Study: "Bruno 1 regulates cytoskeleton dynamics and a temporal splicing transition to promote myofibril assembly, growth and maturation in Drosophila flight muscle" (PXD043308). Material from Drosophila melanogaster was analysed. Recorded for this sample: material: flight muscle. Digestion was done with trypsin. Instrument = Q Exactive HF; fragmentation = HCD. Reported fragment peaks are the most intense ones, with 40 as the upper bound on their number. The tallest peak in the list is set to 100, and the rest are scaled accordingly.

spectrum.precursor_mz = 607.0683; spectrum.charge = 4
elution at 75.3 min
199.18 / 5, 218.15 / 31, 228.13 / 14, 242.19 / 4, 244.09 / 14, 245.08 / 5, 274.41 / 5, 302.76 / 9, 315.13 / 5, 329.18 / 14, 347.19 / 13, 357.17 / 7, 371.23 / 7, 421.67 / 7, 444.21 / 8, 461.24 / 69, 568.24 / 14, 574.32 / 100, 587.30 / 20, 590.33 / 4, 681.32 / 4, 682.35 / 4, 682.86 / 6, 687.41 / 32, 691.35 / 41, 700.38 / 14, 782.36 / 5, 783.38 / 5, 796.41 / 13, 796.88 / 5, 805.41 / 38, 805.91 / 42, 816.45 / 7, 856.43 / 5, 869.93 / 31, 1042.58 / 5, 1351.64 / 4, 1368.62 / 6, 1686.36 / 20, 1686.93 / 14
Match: KLESELQTLHSDLDELLNEAK
Probability: 0.99
Modifications: none; Molecular formula: C104H173N27O39; Mass error: +2.3 ppm; Intensity explained: 83%; Order taken from the database: K1-L2, S4-E5, Q7-L9, S11-D12, L13-D14, A20-K21
Labelled peaks:
199.18 / 5 "?", 218.15 / 31 "y2", 228.13 / 14 "int. LN", 242.19 / 4 "b2", 244.09 / 14 "int. NE", 245.08 / 5 "int. DE", 274.41 / 5 "?", 302.76 / 9 "?", 315.13 / 5 "int. NEA", 329.18 / 14 "y3-H2O", 347.19 / 13 "y3", 357.17 / 7 "int. LNE", 371.23 / 7 "b3", 421.67 / 7 "?", 444.21 / 8 "y4-NH3", 461.24 / 69 "y4", 568.24 / 14 "?", 574.32 / 100 "y5", 587.30 / 20 "b5", 590.33 / 4 "b10²⁺", 681.32 / 4 "?", 682.35 / 4 "b12-H2O²⁺", 682.86 / 6 "?", 687.41 / 32 "y6", 691.35 / 41 "b12²⁺", 700.38 / 14 "b6", 782.36 / 5 "?", 783.38 / 5 "?", 796.41 / 13 "b14-H2O²⁺", 796.88 / 5 "?", 805.41 / 38 "b14²⁺", 805.91 / 42 "b14²⁺ M+1", 816.45 / 7 "y7", 856.43 / 5 "?", 869.93 / 31 "b15²⁺", 1042.58 / 5 "b9", 1351.64 / 4 "?", 1368.62 / 6 "?", 1686.36 / 20 "?", 1686.93 / 14 "?"